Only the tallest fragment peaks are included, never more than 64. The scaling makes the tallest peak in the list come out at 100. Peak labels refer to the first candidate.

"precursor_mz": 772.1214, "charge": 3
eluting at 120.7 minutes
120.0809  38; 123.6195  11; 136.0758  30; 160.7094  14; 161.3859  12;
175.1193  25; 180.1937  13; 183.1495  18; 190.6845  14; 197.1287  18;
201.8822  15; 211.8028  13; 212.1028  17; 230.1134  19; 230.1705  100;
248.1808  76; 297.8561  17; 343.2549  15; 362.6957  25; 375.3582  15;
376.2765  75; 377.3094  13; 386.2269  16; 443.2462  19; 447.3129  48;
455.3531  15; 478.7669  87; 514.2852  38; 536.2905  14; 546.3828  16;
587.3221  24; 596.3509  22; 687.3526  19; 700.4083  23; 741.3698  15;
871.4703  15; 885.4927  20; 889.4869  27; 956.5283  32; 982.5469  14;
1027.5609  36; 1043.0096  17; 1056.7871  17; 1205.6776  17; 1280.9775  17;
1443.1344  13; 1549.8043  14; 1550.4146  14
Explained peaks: y_1 376.2765; y_2 447.3129; y_3 546.3828; b_1 343.2549; b_3 587.3221; b_4 700.4083; b_6 885.4927; b_7 956.5283; b_8 1027.5609; int AAS-H2O 212.1028; int AAS 230.1134; cleaved tag 230.1705
ID: [+229.1629]-LEDIANAALAASAVTQVAK[+229.1629]
Posterior probability: 99%
Other contenders: -
Modified residues: a TMT 6/10/11-plex tag on the N-terminus and a TMT 6/10/11-plex tag on K19 | Molecular formula: C96[13C]8H178N24[15N]2O32 | Error: +4.9 ppm | Intensity explained: 35% | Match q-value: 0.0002 | Species: Mus musculus | Observed mass: 2313.342 Da | Order not shown by the fragments: E2-D3, A5-N6, L9-Q16

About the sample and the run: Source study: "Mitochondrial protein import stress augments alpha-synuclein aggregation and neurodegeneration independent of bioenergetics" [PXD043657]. The sample analysed here came from Mus musculus. Recorded for this sample: material: spinal cord, Triton X-100 insoluble fraction; extract: 0.5% Triton X-100 insoluble fraction. enzyme=trypsin. The instrument in this experiment was Orbitrap Fusion Lumos.